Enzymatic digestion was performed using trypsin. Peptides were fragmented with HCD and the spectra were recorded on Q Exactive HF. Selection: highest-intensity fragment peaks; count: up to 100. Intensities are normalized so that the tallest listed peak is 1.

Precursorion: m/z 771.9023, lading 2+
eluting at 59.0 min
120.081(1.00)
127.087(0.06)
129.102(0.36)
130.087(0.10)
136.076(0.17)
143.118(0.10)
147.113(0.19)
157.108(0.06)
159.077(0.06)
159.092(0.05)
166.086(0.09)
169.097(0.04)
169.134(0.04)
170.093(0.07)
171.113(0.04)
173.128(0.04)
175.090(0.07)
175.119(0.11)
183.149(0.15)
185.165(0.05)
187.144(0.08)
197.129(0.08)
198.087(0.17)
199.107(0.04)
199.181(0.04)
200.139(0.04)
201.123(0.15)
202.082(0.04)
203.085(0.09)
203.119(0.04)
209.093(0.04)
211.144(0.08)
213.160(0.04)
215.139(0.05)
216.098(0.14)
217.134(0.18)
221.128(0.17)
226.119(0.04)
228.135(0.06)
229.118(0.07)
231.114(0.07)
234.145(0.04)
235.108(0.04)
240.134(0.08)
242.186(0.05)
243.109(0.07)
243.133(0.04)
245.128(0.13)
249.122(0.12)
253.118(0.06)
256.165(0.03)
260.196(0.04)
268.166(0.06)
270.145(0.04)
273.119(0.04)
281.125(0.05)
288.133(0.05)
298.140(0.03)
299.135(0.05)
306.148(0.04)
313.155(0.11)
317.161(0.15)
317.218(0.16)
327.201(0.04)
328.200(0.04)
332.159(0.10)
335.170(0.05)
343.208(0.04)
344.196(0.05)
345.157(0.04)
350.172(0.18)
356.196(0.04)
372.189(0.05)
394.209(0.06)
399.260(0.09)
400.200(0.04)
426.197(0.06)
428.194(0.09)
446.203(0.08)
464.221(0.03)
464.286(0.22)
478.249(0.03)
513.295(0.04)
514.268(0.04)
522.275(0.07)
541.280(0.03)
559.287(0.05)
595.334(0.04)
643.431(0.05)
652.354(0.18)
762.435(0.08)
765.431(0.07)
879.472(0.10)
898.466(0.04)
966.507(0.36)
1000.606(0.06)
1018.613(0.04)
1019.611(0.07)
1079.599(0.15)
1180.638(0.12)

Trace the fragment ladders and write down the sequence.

The 2+ precursor ion, m/z 771.9023, has neutral mass 1541.790 Da.

With water plus a proton (19.018) as the starting point, the y ladder from the C-terminus reads:
y1 147.113: +128.095 = K
y2 260.196: +113.083 = L/I
y3 317.218: +57.022 = G
y4 464.286: +147.068 = F
y5 595.334: +131.048 = M
y6 652.354: +57.020 = G
y7 765.431: +113.077 = L/I
y8 879.472: +114.041 = N
y9 966.507: +87.035 = S
y10 1079.599: +113.092 = L/I
y11 1180.638: +101.039 = T
Delta mass, final y ion to intact peptide (MH+): 362.16 = a gap (residues unknown)

b-ion series, N-terminus onward, starting at 1.007 (a proton):
b(n) 216.098: +215.091 = tentatively N + T, or Q + S, order unknown
b(n) 464.221: +248.123 = tentatively F + T, order unknown

The complement of y 1180.638 lies 147.07 from b 216.098: F

Putting the steps together: [gap 215.091]FTLSNLGMFGLK. This is not a full sequence. Any L could be I.

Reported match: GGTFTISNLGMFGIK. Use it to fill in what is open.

GGT weighs 215.091, for the gap of 215.091.
Total: 1541.791 Da calculated, 1541.790 Da from the precursor.

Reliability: very strong
Interpreted peaks:
y1 +K 147.113
y2 +I 260.196
y3 +G 317.218
y4 +F 464.286
y5 +M 595.334
y6 +G 652.354
y7 +L 765.431
y8 +N 879.472
y9 +S 966.507
y10 +I 1079.599
y11 +T 1180.638
b3 +GGT 216.098
b5 +FT 464.221
y1-H2O 129.102
y1-NH3 130.087
y2-H2O 242.186
b3-H2O 198.087
b4-H2O 345.157
b5-H2O 446.203
b6-H2O 559.287
int(TFT-H2O) 332.159
int(TFT) 350.172
int(SNLG) 372.189
Imm-F 120.081